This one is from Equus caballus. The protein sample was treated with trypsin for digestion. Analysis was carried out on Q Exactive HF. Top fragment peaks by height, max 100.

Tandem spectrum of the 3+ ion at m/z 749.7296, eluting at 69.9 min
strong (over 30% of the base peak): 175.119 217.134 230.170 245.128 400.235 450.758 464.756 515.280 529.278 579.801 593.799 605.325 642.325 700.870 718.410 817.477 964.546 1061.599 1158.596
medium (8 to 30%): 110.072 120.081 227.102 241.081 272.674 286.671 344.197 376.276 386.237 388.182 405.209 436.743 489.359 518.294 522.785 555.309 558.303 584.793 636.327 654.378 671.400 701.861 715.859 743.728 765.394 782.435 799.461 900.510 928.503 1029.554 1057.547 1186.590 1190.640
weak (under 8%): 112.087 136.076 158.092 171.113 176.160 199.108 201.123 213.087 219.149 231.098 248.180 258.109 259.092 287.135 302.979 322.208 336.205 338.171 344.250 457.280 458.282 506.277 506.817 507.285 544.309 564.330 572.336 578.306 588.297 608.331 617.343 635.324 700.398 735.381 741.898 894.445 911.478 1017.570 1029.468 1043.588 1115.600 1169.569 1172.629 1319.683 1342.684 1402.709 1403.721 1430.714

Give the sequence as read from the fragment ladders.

The precursor at m/z 749.7296 with charge 3+ has a neutral mass of 2246.167 Da.

y ladder, read from the C-terminal end, beginning with water plus a proton (19.018):
y1 175.119: +156.101 = R
y3 405.209: +230.090 = a gap (could be E + T, or M + V, in either order)
y4 518.294: +113.085 = L/I
y5 605.325: +87.031 = S
y6 718.410: +113.085 = L/I
y7 817.477: +99.067 = V
y8 964.546: +147.069 = F
y9 1061.599: +97.053 = P
y10 1190.640: +129.041 = E
y11 1319.683: +129.043 = E
From: last y ion; to: whole peptide (MH+); difference: 927.49 = a stretch that the mass alone does not identify

b-ion ladder, read starting at the N-terminus, from a single proton (1.007):
b(n) 572.336: +571.329 = a gap (could be R + W, after taking off the terminal +229.16, in either order)
b(n) 671.400: +99.064 = V
b(n) 799.461: +128.061 = Q
b(n) 928.503: +129.042 = E
b(n) 1057.547: +129.044 = E
b(n) 1186.590: +129.043 = E
b(n) 1430.714: +244.124 = a gap (could be F + P, or L/I + M, in either order)

Together the steps give [gap 571.329]VQEEEPFVLSL[gap 230.090]R, with each open stretch written as its mass. Leu and Ile weigh the same, so both are written L.

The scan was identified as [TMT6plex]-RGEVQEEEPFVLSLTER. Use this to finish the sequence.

- [TMT6plex]-RGE: calculated 571.328, observed 571.329
- TE: calculated 230.090, observed 230.090
The peptide's calculated mass is 2246.175 Da.

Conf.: 99%
Marked peaks:
- y9, 1061.599
- b7++, 529.278
- y6, 718.410
- b8++, 593.799
- b9++, 642.325
- y1, 175.119
- y5, 605.325
- y7, 817.477
- b6++, 464.756
- intact tag, 230.170
- y8, 964.546
- internal PF-CO, 217.134
- internal PF, 245.128
- a8, 1158.596
- b5++, 400.235
- b8, 1186.590
- b10++, 715.859
- internal PFV, 344.197
- b7, 1057.547
- Imm-F, 120.081
- b4-NH3, 654.378
- b6, 928.503
- y9-NH3++, 522.785
- b4, 671.400
- b11++, 765.394
- a7, 1029.554
- b3++, 286.671
- y10, 1190.640
- y4, 518.294
- internal EP, 227.102
- b5, 799.461
- internal EE-H2O, 241.081
- a6, 900.510
- b3-NH3, 555.309
- y3, 405.209
- y3-NH3, 388.182
- b8-H2O++, 584.793
- p-H2O+++, 743.728
- b5-NH3, 782.435
- b10, 1430.714
- y15-NH3++, 894.445
- y1-NH3, 158.092
- b3, 572.336
- internal EE, 259.092
- internal LS, 201.123
- y9-H2O, 1043.588
- internal PFVLS, 544.309
- internal TE-H2O, 213.087
- internal EP-CO, 199.108
- y10-H2O, 1172.629
- b8-NH3, 1169.569
- y11, 1319.683
- internal TE, 231.098
- internal PFVL, 457.280
- internal QE, 258.109
- a10 13C, 1403.721
- y6-H2O, 700.398
- b4++, 336.205
- y2-NH3, 287.135
- b6-NH3, 911.478
- a10, 1402.709
- y5-NH3, 588.297
- Imm-R-NH3, 112.087